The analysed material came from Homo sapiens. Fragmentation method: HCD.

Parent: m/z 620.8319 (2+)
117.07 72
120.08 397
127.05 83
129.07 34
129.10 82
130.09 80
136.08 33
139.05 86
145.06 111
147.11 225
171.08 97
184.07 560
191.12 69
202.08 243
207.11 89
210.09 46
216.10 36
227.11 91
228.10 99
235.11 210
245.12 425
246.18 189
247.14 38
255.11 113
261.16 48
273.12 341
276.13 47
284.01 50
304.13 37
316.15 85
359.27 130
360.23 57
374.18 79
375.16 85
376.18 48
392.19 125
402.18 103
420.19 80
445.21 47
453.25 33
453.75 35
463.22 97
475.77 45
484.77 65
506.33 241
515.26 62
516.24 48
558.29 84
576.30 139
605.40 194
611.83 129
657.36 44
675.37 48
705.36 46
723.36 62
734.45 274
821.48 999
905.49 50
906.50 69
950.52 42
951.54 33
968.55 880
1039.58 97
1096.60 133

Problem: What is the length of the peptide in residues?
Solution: Number of residues: 12.

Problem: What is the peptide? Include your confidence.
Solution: GSGAFSEVFLVK
How sure: almost certain

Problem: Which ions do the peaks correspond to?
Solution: 117.07 [a(2)], 120.08 [imm. F], 127.05 [b(2)-H2O], 129.07 [GA internal], 129.10 [y(1)-H2O], 130.09 [y(1)-NH3], 145.06 [b(2)], 147.11 [y(1)], 184.07 [b(3)-H2O], 202.08 [b(3)], 207.11 [FS-CO internal], 216.10 [SGA internal], 235.11 [FS internal], 245.12 [a(4)], 246.18 [y(2)], 247.14 [VF internal], 255.11 [b(4)-H2O], 261.16 [FL internal], 273.12 [b(4)], 276.13 [GAF internal], 316.15 [SEV internal], 359.27 [y(3)], 360.23 [VFL internal], 392.19 [a(5)], 402.18 [b(5)-H2O], 420.19 [b(5)], 463.22 [FSEV internal], 475.77 [y(8)-H2O++], 484.77 [y(8)++], 506.33 [y(4)], 605.40 [y(5)], 611.83 [precursor-H2O++], 734.45 [y(6)], 821.48 [y(7)], 968.55 [y(8)], 1039.58 [y(9)], 1096.60 [y(10)]

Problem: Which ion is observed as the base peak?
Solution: The peak at m/z 821.48 is y(7): the last 7 residues (SEVFLVK), charge 1+.

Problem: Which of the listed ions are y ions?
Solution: y1, y2, y3, y4, y5, y6, y7, y8, y9 and y10.

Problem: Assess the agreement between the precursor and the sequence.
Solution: The calculated m/z equals 620.8322; accordingly, the error equals -0.6 ppm.